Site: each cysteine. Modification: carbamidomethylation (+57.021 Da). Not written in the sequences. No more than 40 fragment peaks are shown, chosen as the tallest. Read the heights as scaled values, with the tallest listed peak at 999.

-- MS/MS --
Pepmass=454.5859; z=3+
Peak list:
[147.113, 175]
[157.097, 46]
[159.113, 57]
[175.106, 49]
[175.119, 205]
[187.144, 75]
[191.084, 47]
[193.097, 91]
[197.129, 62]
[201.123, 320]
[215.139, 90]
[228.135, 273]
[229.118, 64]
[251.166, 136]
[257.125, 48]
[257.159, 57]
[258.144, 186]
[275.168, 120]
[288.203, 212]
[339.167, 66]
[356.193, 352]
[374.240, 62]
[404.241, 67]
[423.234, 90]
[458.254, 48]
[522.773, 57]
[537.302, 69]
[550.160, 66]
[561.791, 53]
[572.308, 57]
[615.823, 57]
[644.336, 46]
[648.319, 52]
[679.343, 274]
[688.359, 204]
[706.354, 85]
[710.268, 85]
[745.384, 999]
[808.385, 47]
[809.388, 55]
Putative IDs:
#1 VQQVLEQYVQK, probability 99%
Modified residues: none
Monoisotopic mass: 1360.7351 Da
Error: +0.6 ppm
Cleavages seen: 6 of 10
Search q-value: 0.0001
Species: Caenorhabditis elegans
Neutral mass: 1360.736 Da
Residues whose order the peaks leave open: V1-Q2, V4-Q7
Peak identities: 147.113 [y1] | 228.135 [b2] | 257.159 [y2-H2O] | 258.144 [y2-NH3] | 275.168 [y2] | 339.167 [b3-NH3] | 356.193 [b3] | 374.240 [y3] | 537.302 [y4]

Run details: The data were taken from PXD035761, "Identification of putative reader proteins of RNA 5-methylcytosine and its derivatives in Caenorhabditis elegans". Sample source (organism): Caenorhabditis elegans. Experimental condition: material: whole worm lysate, RNA bait pulldown; time: gravid adult; medium: NGM plates with E. coli HB101. For digestion, trypsin was used. The mass spectrometer was Q Exactive. Fragments with a clear isotope pattern were recalculated as singly charged ions.